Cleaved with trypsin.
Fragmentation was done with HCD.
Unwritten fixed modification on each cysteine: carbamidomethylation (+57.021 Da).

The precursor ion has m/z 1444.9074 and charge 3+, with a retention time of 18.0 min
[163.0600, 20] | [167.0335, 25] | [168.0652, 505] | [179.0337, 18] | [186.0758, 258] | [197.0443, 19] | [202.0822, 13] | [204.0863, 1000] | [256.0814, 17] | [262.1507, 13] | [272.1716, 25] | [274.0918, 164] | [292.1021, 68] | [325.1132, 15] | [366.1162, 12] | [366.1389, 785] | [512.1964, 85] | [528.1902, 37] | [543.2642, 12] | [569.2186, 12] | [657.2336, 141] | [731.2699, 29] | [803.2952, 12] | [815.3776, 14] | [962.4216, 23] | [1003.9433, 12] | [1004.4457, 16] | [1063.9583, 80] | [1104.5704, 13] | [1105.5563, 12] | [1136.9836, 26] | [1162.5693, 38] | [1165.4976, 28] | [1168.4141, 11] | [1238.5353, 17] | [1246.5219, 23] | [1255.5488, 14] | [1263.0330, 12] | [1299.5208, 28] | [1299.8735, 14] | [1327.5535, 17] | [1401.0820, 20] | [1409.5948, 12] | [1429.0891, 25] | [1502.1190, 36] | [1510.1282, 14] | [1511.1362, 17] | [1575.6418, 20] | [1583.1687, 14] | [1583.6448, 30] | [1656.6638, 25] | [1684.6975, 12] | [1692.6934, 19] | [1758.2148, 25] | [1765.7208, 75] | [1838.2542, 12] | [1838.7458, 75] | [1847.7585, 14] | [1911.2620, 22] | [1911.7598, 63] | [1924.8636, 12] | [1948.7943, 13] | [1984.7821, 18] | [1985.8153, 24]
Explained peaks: 168.0652: oxonium HexNAc-2H2O, 186.0758: oxonium HexNAc-H2O, 202.0822: b2, 204.0863: oxonium HexNAc, 262.1507: y2, 274.0918: oxonium NeuAc-H2O, 292.1021: oxonium NeuAc, 366.1389: oxonium HexHexNAc, 512.1964: oxonium HexHexNAcFuc, 528.1902: oxonium Hex2HexNAc, 543.2642: y5, 657.2336: oxonium HexHexNAcNeuAc, 815.3776: y8, 962.4216: Y0^2, 1063.9583: Y1^2, 1136.9836: Y1+Fuc^2, 1165.4976: Y2^2, 1238.5353: Y2+Fuc^2, 1246.5219: Y3^2, 1327.5535: Y4^2
Top hit: NSGLYTCQANNSASGHSR, glycosylated (about 2409 Da of glycan, composition uncertain) (90%)
Measured neutral mass: 4331.700 Da